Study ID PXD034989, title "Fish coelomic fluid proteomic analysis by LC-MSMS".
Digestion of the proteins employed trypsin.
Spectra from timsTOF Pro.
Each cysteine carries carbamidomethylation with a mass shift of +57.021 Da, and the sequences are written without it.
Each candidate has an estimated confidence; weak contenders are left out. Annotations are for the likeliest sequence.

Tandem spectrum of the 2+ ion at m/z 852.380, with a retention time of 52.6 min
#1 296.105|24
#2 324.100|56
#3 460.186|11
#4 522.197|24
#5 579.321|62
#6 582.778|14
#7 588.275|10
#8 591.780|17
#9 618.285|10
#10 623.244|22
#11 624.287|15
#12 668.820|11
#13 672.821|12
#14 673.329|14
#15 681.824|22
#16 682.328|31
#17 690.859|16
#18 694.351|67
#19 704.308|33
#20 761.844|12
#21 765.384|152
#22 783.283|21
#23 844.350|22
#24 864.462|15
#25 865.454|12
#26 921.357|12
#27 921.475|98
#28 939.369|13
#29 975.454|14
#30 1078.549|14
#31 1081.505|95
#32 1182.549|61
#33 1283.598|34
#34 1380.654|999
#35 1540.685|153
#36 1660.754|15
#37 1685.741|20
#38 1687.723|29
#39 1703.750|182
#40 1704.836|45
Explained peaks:
m/z 579.32: y4
m/z 694.35: y5 +D
m/z 765.38: y6 +A
m/z 864.46: y7 +V
m/z 921.48: y8 +G
m/z 1081.51: y9 +C
m/z 1182.55: y10 +T
m/z 591.78: y10++
m/z 1283.60: y11 +T
m/z 1380.65: y12 +P
m/z 1540.69: y13 +C
m/z 324.10: b2 +YC
m/z 522.20: b4 +PT
m/z 623.24: b5 +T
m/z 783.28: b6 +C
m/z 939.37: b8 +GV
m/z 582.78: y10-H2O++
m/z 681.82: y12-H2O++
m/z 761.84: y13-H2O++
m/z 921.36: b8-H2O
m/z 296.11: a2
m/z 1703.75: precursor
m/z 460.19: internal CPTT
m/z 682.33: y12-H2O++ 13C
Peptide: YCPTTCGVADYLQR 0.99
Modifications: only the fixed ones | Elemental formula: C72H110N20O24S2 | Calculated monoisotopic mass: 1702.7443 Da | Bonds covered: 10 of 13 | Precursor neutral mass: 1702.745 Da | Order not fixed by the main ion series: Y11-R14